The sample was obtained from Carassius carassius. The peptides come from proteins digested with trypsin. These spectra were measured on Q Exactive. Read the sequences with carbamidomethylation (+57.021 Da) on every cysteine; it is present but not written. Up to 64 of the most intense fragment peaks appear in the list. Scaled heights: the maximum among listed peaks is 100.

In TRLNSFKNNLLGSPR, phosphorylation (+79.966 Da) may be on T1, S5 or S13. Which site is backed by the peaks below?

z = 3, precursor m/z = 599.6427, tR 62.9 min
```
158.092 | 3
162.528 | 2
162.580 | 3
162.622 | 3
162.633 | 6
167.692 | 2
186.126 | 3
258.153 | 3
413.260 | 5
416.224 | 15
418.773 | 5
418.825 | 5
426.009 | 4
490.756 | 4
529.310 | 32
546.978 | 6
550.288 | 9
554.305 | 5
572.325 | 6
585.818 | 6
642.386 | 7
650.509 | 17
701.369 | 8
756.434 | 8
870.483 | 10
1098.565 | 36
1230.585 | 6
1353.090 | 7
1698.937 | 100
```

The modification is placed on S5, which gives TRLNS[Phospho]FKNNLLGSPR. The modification must be on S5, not on T1, to fit b3++ at 186.126 and b2 at 258.153. The ions y4 at 416.224, y5 at 529.310 and y8 at 870.483 fit S5 and not S13.

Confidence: 90%
Lower-ranked matches: T[Phospho]RLNSFKNNLLGSPR (prob. 5%)
Fragment annotation under the best match:
- 158.092: y1-NH3
- 186.126: b3++
- 258.153: b2
- 416.224: y4
- 529.310: y5
- 554.305: b5-H3PO4
- 585.818: b10-H3PO4++
- 642.386: y6
- 701.369: b6-H3PO4
- 756.434: y7
- 870.483: y8